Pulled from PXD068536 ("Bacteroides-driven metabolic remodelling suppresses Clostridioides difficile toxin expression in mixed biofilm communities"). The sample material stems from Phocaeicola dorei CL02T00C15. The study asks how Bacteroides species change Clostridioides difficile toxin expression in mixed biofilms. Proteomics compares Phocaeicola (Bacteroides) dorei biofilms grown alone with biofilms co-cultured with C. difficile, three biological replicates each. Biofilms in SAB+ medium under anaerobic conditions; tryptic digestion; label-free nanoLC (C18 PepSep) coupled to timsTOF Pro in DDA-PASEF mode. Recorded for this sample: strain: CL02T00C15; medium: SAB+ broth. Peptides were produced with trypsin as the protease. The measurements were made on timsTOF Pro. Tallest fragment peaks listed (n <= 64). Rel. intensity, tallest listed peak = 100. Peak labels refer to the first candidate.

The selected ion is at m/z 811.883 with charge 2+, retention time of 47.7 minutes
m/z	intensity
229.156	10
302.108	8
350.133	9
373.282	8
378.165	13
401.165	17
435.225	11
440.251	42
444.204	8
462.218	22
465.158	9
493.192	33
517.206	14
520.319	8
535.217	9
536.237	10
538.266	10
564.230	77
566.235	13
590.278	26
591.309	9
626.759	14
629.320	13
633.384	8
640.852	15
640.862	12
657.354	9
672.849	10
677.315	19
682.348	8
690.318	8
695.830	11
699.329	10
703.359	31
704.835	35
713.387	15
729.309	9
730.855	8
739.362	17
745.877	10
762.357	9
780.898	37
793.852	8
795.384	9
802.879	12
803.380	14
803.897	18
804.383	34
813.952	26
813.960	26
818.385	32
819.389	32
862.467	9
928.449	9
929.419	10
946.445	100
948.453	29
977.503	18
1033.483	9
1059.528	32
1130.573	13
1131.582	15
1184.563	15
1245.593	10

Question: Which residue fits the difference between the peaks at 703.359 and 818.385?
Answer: For a gap of 115.026, the match is aspartate (D), with residue mass 115.027.

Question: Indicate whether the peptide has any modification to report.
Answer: No.

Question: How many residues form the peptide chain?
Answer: 14 residues.

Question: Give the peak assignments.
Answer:
int. YDA	350.133
b3	378.165
y4-18	444.204
y4	462.218
b4	493.192
a5	536.237
b5	564.230
y5	590.278
b6	677.315
y12-18^2	695.830
y6	703.359
y12^2	704.835
p-18^2	802.879
p-18^2+i	803.380
y7	818.385
y7+i	819.389
y8-17	929.419
y8	946.445
b9	1033.483
y9	1059.528
y10	1130.573
y10+i	1131.582
y11	1245.593

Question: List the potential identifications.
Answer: DVYDAIQDLQEDAK
How sure: very strong, 99%
Also possible: nothing close

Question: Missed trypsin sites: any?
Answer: It has none.

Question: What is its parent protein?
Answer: YtxH domain-containing protein (FSA04_06385, A0A413GQE8), residues 35 to 48 (not unique: other genes encoding it, 1).

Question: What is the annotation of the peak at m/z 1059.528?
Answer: The m/z 1059.528 peak is y9, meaning the last 9 residues (IQDLQEDAK), charge 1+.

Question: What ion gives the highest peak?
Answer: The signal at m/z 946.445 corresponds to y8, namely the last 8 residues (QDLQEDAK), charge 1+.